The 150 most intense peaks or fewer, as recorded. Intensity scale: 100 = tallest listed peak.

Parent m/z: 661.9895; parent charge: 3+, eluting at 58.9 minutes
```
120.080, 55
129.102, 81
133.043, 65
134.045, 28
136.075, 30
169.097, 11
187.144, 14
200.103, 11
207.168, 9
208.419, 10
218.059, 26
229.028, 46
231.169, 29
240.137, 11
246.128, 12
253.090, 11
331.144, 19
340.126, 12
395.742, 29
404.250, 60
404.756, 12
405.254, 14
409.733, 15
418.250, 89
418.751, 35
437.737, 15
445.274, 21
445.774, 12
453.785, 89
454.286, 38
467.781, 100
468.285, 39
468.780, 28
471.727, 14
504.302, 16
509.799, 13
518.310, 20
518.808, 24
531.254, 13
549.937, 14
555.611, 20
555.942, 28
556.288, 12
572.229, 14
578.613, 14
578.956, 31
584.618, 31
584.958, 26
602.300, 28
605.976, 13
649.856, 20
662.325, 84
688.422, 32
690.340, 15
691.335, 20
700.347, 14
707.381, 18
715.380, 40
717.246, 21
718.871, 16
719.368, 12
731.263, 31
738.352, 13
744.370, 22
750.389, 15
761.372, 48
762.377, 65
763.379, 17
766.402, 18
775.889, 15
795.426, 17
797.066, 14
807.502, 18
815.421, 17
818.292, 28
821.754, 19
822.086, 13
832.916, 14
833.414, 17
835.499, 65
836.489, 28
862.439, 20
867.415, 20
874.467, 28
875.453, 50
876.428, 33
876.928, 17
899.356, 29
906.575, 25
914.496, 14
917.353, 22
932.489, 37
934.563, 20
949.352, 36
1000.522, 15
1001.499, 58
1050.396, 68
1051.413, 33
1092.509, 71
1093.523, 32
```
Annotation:
572.23  y5
949.35  y8
1050.40  y9
129.10  b2^2
688.42  b6
835.50  b7
418.25  b7^2
934.56  b8
467.78  b8^2
518.31  b9^2
832.92  b14^2
876.43  b15^2
409.73  b7-17^2
509.80  b9-17^2
766.40  b13-18^2
867.42  b15-18^2
807.50  a7
340.13  HDS internal
120.08  immonium F
418.75  b7^2 M+1
468.29  b8^2 M+1
518.81  b9^2 M+1
833.41  b14^2 M+1
876.93  b15^2 M+1
Putative peptide: KKRGFAFVTFDDHDSVD - 99%
Modified residues: none
Matched intensity: 30%
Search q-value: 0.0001
Residues the ladder does not order: R3-A6, F10-D12, H13-D14, V16-D17

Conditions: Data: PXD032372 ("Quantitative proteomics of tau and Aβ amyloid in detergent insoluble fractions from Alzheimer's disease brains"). Organism: Homo sapiens. Experimental condition: material: frontal cortex; clinical group: Alzheimer's disease. Protease used: Lys-N. Measured on Orbitrap Eclipse (HCD).